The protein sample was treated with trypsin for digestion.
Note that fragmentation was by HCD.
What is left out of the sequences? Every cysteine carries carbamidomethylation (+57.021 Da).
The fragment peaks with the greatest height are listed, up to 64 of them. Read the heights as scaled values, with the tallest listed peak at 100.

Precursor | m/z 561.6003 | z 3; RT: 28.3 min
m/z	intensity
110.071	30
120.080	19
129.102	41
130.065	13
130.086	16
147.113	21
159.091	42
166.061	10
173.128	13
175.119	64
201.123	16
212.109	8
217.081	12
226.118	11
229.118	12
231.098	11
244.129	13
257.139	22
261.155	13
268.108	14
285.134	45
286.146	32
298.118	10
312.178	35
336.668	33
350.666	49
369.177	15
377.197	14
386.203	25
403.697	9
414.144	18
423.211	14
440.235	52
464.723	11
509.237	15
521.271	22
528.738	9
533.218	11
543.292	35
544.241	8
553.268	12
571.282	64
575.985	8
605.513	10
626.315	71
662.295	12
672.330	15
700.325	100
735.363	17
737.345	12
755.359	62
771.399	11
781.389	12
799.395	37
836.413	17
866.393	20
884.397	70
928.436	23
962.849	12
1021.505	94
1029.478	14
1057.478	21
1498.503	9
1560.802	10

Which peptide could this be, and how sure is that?
(ac)-RKEDEVEEWQHR, 0.99

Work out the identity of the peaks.
110.071 (imm H), 159.091 (imm W), 175.119 (y1+), 201.123 (internal EV-CO), 212.109 (y3-NH3++), 229.118 (internal EV), 286.146 (b4++), 312.178 (y2+), 350.666 (b5++), 369.177 (y5-H2O++), 423.211 (y3-NH3+), 440.235 (y3+), 464.723 (b7++), 544.241 (internal VEEW), 553.268 (b4-H2O+), 571.282 (b4+), 626.315 (y4+), 672.330 (a5+), 700.325 (b5+), 737.345 (y5-H2O+), 755.359 (y5+), 771.399 (a6+), 781.389 (b6-H2O+), 799.395 (b6+), 866.393 (y6-H2O+), 884.397 (y6+), 928.436 (b7+), 1029.478 (a8+), 1057.478 (b8+)